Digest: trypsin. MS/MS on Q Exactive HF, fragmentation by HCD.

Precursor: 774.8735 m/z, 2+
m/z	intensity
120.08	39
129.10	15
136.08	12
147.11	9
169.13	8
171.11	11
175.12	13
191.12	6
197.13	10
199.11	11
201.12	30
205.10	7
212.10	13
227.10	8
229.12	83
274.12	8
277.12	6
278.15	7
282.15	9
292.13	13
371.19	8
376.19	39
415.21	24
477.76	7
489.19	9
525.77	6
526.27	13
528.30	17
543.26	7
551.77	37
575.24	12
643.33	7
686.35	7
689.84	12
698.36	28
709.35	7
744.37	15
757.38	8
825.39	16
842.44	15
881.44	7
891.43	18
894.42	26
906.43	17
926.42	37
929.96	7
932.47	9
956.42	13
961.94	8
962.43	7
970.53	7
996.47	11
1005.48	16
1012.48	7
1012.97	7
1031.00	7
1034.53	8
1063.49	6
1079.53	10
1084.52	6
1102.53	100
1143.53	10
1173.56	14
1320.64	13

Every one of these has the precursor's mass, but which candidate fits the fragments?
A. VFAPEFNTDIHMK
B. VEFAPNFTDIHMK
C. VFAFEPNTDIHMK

Answer: B (VEFAPNFTDIHMK). Number of matched b and y ions: 8 for A, 15 for B and 8 for C.

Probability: 90%
Fragment annotation: 120.08 is F immonium, 129.10 is y(1)-18, 147.11 is y(1), 201.12 is a(2), 212.10 is int PN, 229.12 is b(2), 277.12 is int EF, 278.15 is y(2), 376.19 is b(3), 415.21 is y(3), 526.27 is b(5)-18, 528.30 is y(4), 543.26 is y(9)-17^2, 551.77 is y(9)^2, 575.24 is int PNFTD, 643.33 is y(5), 744.37 is y(6), 891.43 is y(7), 906.43 is b(8), 1005.48 is y(8), 1084.52 is y(9)-18, 1102.53 is y(9), 1173.56 is y(10), 1320.64 is y(11)